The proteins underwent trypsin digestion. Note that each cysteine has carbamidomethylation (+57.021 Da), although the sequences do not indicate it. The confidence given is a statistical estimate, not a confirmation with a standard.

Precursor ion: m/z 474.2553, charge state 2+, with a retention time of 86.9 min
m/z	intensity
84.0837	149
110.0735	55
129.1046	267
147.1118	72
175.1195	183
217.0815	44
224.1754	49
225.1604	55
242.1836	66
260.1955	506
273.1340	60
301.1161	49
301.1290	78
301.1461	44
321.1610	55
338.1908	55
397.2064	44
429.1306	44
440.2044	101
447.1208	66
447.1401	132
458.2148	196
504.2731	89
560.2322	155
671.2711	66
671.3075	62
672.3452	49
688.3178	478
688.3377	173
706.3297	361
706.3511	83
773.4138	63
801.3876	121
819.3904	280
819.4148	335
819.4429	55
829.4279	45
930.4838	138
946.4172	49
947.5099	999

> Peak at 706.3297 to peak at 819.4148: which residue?
Between the peaks lies a gap of 113.0851, matching leucine or isoleucine (L/I), for which the residue mass is 113.0841.

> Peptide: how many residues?
The peptide is 8 residues long.

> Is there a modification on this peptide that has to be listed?
No, there is none to report.

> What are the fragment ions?
y(1) = 147.11, y(2) = 260.20, y(4) = 504.27, y(6) = 706.33, y(7) = 819.41, b(2) = 242.18, b(6) = 688.32, b(7) = 801.39, y(5)-H2O²⁺ = 301.15, b(2)-H2O = 224.18, b(2)-NH3 = 225.16, precursor = 947.51

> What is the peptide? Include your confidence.
1) KLSDEDIK: 0.98

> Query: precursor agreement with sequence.
That is an error of -1.1 ppm, since the calculated m/z is 474.2558.

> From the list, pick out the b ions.
b2, b6 and b7.

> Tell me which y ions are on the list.
y1, y2, y4, y6 and y7.